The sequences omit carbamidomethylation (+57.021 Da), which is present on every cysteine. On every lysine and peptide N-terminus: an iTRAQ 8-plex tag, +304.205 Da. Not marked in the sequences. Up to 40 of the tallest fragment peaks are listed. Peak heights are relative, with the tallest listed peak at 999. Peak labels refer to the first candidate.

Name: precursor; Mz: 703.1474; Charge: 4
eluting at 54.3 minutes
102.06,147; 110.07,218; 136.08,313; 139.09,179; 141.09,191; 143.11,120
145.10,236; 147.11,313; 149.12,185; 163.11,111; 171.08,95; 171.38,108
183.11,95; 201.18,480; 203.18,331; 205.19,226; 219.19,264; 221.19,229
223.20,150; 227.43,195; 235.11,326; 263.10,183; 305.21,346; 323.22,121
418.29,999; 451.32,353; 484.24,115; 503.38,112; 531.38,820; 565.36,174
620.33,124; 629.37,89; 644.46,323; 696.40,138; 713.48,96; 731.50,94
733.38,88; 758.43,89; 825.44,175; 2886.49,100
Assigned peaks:
  451.32 y1 +K
  565.36 y2 +N
  696.40 y3 +M
  825.44 y4 +E
  629.37 y5++ +K
  418.29 b1 +L
  531.38 b2 +I
  644.46 b3 +L
  731.50 b4 +S
  758.43 y7-H2O++
  713.48 b4-H2O
  503.38 a2
  102.06 imm(E)
Best match: LILSTDTLDEFKEMNK (confident)
Mods: only the fixed ones
Chemical formula: C104[13C]21H209N28[15N]3O38S
Mass error: -3.8 ppm
Backbone bonds with an ion: 9 of 15
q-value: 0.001

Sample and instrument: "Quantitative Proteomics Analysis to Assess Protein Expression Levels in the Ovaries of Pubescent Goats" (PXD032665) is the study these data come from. The sample analysed here came from Capra hircus. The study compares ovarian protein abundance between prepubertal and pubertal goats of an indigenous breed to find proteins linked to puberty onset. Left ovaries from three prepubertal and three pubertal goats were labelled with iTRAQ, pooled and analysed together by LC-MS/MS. Recorded for this sample: strain: Anhui white goat; material: ovary; itraq mix: prepubertal and pubertal ovaries. Protein digestion was performed with trypsin. Note that the instrument was Q Exactive HF.